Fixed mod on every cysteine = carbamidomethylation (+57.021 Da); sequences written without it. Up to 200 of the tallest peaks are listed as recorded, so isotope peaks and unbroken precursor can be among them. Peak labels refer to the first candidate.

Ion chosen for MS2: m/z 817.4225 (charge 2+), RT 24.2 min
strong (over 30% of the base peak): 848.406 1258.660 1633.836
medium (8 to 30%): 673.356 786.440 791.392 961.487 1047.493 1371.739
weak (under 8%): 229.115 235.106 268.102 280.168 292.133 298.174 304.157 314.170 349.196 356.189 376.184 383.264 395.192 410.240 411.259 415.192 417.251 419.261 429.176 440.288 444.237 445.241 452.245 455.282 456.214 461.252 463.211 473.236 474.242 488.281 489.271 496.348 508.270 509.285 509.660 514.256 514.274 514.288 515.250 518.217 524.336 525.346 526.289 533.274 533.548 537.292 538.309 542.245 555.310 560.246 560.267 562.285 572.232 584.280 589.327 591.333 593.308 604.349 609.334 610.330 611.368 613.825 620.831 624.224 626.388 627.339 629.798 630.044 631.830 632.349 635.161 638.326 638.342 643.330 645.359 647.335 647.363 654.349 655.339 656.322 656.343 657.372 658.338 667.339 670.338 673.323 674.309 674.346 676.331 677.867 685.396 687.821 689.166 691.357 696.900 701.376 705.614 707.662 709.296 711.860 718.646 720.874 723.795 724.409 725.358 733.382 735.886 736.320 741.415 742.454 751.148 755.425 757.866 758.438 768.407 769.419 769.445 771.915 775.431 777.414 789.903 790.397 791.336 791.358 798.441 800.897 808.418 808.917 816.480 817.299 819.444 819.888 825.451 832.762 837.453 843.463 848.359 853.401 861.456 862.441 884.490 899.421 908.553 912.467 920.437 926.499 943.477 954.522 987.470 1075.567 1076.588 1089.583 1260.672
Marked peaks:
304.16	y2 +ER
488.28	y4 +LA
589.33	y5 +T
791.39	y7 +SD
848.41	y8 +G
961.49	y9 +L
1258.66	y12 +PSL
1371.74	y13 +L
376.18	b3 +FDL
473.24	b4 +P
560.27	b5 +S
673.36	b6 +L
786.44	b7 +L
843.46	b8 +G
943.48	y9-H2O
620.83	y12-H2O^2+
677.87	y13-NH3^2+
655.34	b6-H2O
825.45	b8-H2O
912.47	b9-H2O
235.11	a2
445.24	a4
645.36	a6
758.44	a7
808.42	precursor-H2O^2+
808.92	precursor-NH3^2+
1633.84	precursor
229.12	DL internal
298.17	LPS internal
314.17	LAE internal
411.26	LPSL internal
555.31	PSLLGS internal
Candidate sequences:
#1 FDLPSLLGSDTLAER | very high, 99%
Chemical formula: C72H116N18O25
Calculated monoisotopic mass: 1632.8359 Da
Share of listed intensity explained: 68%
Bond coverage: 10 of 14
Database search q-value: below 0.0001
Protein match: Phosphatidylserine decarboxylase-related (Amuc_1652, B2UM27)
Protein's organism: Akkermansia muciniphila
Precursor neutral mass: 1632.830 Da

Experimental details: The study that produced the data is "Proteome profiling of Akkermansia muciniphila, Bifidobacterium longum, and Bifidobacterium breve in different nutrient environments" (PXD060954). organism=Akkermansia muciniphila ATCC BAA-835. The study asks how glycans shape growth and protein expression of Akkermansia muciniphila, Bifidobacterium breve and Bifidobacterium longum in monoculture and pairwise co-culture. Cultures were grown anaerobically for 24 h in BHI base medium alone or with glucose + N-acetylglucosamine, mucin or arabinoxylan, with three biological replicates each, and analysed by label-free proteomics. Experimental condition: strain: ATCC BAA-835; treatment: monoculture; medium: BHI base medium; material: cell pellet; time: 24 h. Digestion: trypsin. Instrument of acquisition: timsTOF Pro.